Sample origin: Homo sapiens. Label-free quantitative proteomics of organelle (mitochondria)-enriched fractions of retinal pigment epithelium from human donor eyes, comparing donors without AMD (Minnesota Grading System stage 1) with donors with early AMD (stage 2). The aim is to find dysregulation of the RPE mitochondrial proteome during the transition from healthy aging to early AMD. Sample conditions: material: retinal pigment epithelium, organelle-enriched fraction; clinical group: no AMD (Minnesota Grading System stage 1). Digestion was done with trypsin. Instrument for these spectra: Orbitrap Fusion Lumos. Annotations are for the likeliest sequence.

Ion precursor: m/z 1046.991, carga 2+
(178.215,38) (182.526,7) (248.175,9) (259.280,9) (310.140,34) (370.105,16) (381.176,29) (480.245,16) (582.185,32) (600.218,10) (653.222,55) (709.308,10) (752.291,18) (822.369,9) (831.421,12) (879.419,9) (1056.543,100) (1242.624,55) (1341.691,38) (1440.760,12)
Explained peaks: y(7) (831.421), y(9) +PQ (1056.543), y(10) +W (1242.624), y(11) +V (1341.691), y(12) +V (1440.760), b(3) +C(+39.99)EP (370.105), b(5) +PD (582.185), b(6) +A (653.222), b(7) +V (752.291), int(PPD) (310.140), int(PPDA) (381.176), int(PPDAV) (480.245)
First choice: C(+39.99)EPPDAVVWPQNVEQVSR
Estimated confidence: possible
Precursor neutral mass: 2091.967 Da